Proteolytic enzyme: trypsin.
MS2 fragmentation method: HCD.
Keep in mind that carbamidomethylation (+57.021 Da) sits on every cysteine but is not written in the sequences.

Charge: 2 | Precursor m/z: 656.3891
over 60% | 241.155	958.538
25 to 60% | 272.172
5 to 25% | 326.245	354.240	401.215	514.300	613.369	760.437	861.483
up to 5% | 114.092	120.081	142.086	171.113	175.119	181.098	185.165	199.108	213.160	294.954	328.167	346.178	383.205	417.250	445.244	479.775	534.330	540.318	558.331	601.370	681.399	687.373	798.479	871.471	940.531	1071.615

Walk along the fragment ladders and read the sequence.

The neutral mass calculated from the precursor m/z 656.3891 and charge 2+ is 1310.764 Da.

y series | from C-terminus | start H2O + H+ (19.018):
y1 175.119: +156.101 = R
y2 272.172: +97.053 = P
y3 401.215: +129.043 = E
y4 514.300: +113.085 = L/I
y5 613.369: +99.069 = V
y6 760.437: +147.068 = F
y7 861.483: +101.046 = T
y8 958.538: +97.055 = P
y9 1071.615: +113.077 = L/I
From the final y ion to the whole peptide (MH+): 240.16 = a gap, not read here

Stepping through the b ions from the N-terminus, beginning from a proton (1.007):
b1 142.086: +141.079 = V with the terminal +42.01
b2 241.155: +99.069 = V
b3 354.240: +113.085 = L/I
b ion 798.479: +444.239 = a gap, not read here

With a calculated mass of 1310.760 Da, (+42.01)-VVLPTFVLEPR is the matched peptide. The steps do not tell L from I, so the letters chosen there are not shown by the ladders.

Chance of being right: 99%
Peaks accounted for: 114.092 -> a1 | 120.081 -> imm. F | 142.086 -> b1 | 171.113 -> int(PT-CO) | 175.119 -> y1 | 181.098 -> int(PT-H2O) | 199.108 -> int(PT) | 213.160 -> a2 | 241.155 -> b2 | 272.172 -> y2 | 326.245 -> a3 | 328.167 -> int(PTF-H2O) | 346.178 -> int(PTF) | 354.240 -> b3 | 383.205 -> y3-H2O | 401.215 -> y3 | 445.244 -> int(PTFV) | 479.775 -> y8++ | 514.300 -> y4 | 534.330 -> b5-H2O | 558.331 -> int(PTFVL) | 613.369 -> y5 | 681.399 -> b6-H2O | 687.373 -> int(PTFVLE) | 760.437 -> y6 | 798.479 -> b7 | 861.483 -> y7 | 940.531 -> y8-H2O | 958.538 -> y8 | 1071.615 -> y9